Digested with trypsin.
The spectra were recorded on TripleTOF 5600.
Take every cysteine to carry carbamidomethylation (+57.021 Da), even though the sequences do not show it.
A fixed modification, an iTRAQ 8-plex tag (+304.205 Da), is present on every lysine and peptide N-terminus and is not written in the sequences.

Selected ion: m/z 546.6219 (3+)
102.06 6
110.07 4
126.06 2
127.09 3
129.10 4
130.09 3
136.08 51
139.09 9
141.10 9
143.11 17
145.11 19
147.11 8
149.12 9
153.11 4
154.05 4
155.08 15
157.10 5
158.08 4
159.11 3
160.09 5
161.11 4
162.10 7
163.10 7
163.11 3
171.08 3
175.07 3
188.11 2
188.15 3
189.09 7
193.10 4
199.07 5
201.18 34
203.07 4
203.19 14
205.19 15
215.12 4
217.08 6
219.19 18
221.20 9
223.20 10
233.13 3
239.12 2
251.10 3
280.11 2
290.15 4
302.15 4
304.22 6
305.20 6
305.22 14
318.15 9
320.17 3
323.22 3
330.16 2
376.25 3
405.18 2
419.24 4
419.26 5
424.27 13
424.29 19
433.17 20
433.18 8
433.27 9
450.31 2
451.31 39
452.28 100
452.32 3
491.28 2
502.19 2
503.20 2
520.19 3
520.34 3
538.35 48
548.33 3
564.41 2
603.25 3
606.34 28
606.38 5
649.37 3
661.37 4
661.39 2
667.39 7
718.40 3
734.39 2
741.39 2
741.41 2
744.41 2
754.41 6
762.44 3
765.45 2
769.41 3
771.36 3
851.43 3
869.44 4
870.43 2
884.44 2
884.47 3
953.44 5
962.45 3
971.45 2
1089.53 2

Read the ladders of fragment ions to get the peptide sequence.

The 3+ precursor at m/z 546.6219 corresponds to a neutral mass of 1636.844 Da.

y series, reading in from the C-terminus, initial value water plus a proton (19.018):
y1 451.31: +432.29 = K(+304.21)
y2 538.35: +87.04 = S
y3 667.39: +129.04 = E
y4 754.41: +87.02 = S
y5 869.44: +115.03 = D
y7 1089.53: +220.09 = a gap consistent with G + Y
What remains between the final y ion and the whole peptide (MH+)? 548.32 = a gap consistent with F + P, or L/I + M, after taking off the terminal +304.21

Beginning at a proton (1.007), read the b ions from the N-terminus:
b1 452.28: +451.27 = F with the terminal +304.21
b3 606.34: +154.06 = a gap consistent with G + P
b4 769.41: +163.07 = Y
b5 884.44: +115.03 = D

From b 452.28, y 1089.53 and the neutral mass: 97.05 = P
From b 606.34, y 1089.53 and the neutral mass: 57.01 = G

The peptide assignment is FPGYDSESK, for which the calculated mass is 1636.856 Da.

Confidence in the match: 0.99
Marked peaks:
m/z 136.08: imm(Y)
m/z 424.29: a1
m/z 433.17: int PGYD
m/z 451.31: y1
m/z 452.28: b1
m/z 520.34: y2-H2O
m/z 538.35: y2
m/z 606.34: b3
m/z 649.37: y3-H2O
m/z 667.39: y3
m/z 741.41: a4
m/z 754.41: y4
m/z 769.41: b4
m/z 851.43: y5-H2O
m/z 869.44: y5
m/z 884.44: b5
m/z 953.44: b6-H2O
m/z 1089.53: y7